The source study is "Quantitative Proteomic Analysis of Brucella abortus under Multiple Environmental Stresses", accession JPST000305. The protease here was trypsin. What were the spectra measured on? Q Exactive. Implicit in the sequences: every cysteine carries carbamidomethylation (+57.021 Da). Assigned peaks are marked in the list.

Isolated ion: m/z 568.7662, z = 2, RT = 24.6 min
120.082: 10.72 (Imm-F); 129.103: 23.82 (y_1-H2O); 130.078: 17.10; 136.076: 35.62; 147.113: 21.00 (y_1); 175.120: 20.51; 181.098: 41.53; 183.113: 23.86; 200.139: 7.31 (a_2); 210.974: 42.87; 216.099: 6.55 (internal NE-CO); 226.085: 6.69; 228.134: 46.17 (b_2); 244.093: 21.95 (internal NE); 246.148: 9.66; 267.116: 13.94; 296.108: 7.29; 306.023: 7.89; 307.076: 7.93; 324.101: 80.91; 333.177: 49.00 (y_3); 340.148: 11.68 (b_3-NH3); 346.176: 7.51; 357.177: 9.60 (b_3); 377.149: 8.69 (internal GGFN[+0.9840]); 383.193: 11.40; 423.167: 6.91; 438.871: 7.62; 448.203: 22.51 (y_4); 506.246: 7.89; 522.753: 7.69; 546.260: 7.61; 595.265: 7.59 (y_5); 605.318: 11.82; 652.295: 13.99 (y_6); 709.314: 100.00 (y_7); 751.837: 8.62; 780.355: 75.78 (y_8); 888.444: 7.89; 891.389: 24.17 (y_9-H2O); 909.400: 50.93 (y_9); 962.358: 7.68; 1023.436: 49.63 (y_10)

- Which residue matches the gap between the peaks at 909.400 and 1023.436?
  A difference of 114.036 is observed; it matches asparagine (N), residue mass 114.043.

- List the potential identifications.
  #1 INEAGGFN[+0.9840]GEK (prob. 99%)

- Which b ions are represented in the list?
  b2 and b3.